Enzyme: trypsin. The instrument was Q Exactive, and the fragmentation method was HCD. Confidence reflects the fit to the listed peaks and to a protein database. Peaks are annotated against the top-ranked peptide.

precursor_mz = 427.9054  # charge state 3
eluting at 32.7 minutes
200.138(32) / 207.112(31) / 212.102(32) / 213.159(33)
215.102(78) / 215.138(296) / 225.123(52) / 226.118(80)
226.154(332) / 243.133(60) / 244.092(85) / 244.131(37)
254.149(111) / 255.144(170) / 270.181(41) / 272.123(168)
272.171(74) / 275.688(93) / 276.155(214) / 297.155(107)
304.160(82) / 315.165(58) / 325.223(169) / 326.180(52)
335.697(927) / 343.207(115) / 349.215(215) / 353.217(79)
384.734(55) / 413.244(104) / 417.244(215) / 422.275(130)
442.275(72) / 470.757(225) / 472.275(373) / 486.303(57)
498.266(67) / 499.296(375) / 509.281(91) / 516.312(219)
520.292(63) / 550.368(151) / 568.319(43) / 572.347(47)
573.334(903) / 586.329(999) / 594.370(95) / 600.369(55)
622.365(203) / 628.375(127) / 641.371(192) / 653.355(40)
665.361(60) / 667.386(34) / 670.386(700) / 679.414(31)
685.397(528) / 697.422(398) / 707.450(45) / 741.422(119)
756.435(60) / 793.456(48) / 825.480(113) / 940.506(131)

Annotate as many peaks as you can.
y(2) +KE (276.16), y(4) +PV (472.28), y(5) +K (600.37), y(6) +P (697.42), y(6)^2 (349.22), y(7)^2 +A (384.73), y(8) +G (825.48), y(8)^2 (413.24), y(9) +D (940.51), y(9)^2 (470.76), y(10)^2 +V (520.29), b(2) +EL (243.13), y(6)-H2O (679.41), y(11)-NH3^2 (568.32), b(2)-H2O (225.12), a(2) (215.14), int(GAP) (226.12), int(DGA) (244.09), int(VDG) (272.12), int(KPV) (325.22), int(PKPV) (422.28), int(PKPVK) (550.37)

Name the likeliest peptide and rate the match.
ELVDGAPKPVKE (almost certain, 99%)

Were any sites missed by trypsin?
Yes, 1; the enzyme did not cut after K11.

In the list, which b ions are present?
b2.

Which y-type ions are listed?
y2, y4, y5, y6, y7, y8, y9 and y10.

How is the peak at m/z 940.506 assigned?
You are looking at y(9) at m/z 940.506, which corresponds to the last 9 residues (DGAPKPVKE), charge 1+.